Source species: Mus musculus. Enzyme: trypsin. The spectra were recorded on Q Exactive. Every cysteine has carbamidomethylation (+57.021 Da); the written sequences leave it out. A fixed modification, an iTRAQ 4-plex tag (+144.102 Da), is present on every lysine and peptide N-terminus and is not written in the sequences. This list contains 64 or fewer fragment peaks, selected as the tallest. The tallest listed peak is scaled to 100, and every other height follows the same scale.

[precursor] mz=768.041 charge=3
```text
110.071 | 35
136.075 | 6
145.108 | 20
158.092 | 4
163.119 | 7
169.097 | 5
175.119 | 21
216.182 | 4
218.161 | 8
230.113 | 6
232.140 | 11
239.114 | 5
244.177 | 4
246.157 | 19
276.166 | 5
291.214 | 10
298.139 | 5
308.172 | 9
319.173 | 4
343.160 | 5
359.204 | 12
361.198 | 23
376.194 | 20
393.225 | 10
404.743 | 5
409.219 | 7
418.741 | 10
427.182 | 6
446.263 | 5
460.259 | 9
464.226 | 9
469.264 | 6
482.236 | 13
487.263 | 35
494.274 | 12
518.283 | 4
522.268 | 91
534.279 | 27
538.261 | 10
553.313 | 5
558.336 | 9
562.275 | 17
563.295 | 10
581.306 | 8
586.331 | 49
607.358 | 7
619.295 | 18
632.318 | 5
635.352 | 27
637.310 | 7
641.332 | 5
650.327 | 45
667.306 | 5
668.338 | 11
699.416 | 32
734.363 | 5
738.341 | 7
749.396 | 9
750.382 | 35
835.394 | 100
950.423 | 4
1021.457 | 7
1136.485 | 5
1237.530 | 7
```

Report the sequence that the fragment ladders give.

Neutral precursor mass: 2301.101 Da, from m/z 768.041 at charge 3+.

Series: y; read from: C-terminus; start: water plus a proton (19.018):
y1 175.119: +156.101 = R
y2 246.157: +71.038 = A
y3 409.219: +163.062 = Y
y4 538.261: +129.042 = E
y5 667.306: +129.045 = E
y6 738.341: +71.035 = A
y7 835.394: +97.053 = P
y8 950.423: +115.029 = D
y9 1021.457: +71.034 = A
y10 1136.485: +115.028 = D
y11 1237.530: +101.045 = T
Whole peptide (MH+) minus the last y ion: 1064.58 = a gap, not read here

b ions, from the N-terminus, starting at a proton (1.007):
b1 244.177: +243.170 = V with the terminal +144.10
b2 359.204: +115.027 = D
b3 487.263: +128.059 = Q
b4 586.331: +99.068 = V
b5 699.416: +113.085 = L/I

Between the cleavages of b 699.416 and y 1237.530, by the precursor mass: 366.17 = a gap, not read here

Result: VDQVL[gap 366.17]TDADPAEEYAR, incomplete where a mass is shown. I and L are not distinguished.

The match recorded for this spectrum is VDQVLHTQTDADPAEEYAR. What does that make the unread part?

HTQ accounts for the 366.17 gap (calc. 366.165).
Total: 2301.100 Da calculated, 2301.101 Da from the precursor.

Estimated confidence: 99%
Peak annotations: 110.071 -> Imm-H; 136.075 -> Imm-Y; 145.108 -> whole tag; 158.092 -> y1-NH3; 169.097 -> internal PA; 175.119 -> y1; 216.182 -> a1; 230.113 -> internal TQ; 239.114 -> internal HT; 244.177 -> b1; 246.157 -> y2; 298.139 -> internal PAE; 343.160 -> internal DQV; 359.204 -> b2; 409.219 -> y3; 418.741 -> b6^2; 427.182 -> internal PAEE; 460.259 -> b7-H2O^2; 469.264 -> b7^2; 487.263 -> b3; 538.261 -> y4; 558.336 -> a4; 586.331 -> b4; 641.332 -> b10^2; 667.306 -> y5; 668.338 -> b11-NH3^2; 699.416 -> b5; 734.363 -> b12^2; 738.341 -> y6; 835.394 -> y7; 950.423 -> y8; 1021.457 -> y9; 1136.485 -> y10; 1237.530 -> y11